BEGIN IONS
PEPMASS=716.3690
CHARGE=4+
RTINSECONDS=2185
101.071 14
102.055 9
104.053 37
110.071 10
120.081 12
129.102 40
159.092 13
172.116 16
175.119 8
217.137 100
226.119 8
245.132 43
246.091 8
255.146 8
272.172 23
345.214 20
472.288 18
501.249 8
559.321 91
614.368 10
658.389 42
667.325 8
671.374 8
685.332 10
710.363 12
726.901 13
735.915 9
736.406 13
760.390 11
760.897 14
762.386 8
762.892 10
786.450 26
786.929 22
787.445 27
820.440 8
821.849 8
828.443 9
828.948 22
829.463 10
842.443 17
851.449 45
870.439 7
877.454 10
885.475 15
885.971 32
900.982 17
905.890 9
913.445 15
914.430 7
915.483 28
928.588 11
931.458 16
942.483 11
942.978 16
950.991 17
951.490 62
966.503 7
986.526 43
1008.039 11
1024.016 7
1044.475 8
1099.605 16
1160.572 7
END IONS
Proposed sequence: EFKNPSLDMVETDEEAVVKDLKPTK
How sure: 90%
Close rivals: none close
Formula: C125H204N30O44S
Calculated monoisotopic mass: 2861.4368 Da
Bonds covered: 9 of 24
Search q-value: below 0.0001
Order not fixed by the main ion series: E1-L7, D13-E14, E15-V17, V18-K22, P23-K25
Assigned peaks: 102.06 a1, 104.05 M immonium, 120.08 F immonium, 129.10 y1-H2O, 345.21 y3, 501.25 b4-H2O, 614.37 y11^2, 685.33 b6-H2O, 736.41 y13^2, 786.93 y14^2, 842.44 y15-H2O^2, 851.45 y15^2, 900.98 y16^2, 913.45 b8-H2O, 914.43 b8-NH3, 928.59 y8, 931.46 b8, 966.50 y17^2, 1024.02 y18^2, 1044.48 b9-H2O

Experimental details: Origin (species): Akkermansia muciniphila ATCC BAA-835. Conditions of this sample: strain: MucT (ATCC BAA-835); material: cells; medium: basal medium; treatment: vehicle control; time: 21 h. Enzyme used for proteolysis: trypsin. The mass spectrometer used was Orbitrap Exploris 480, with HCD as the fragmentation method.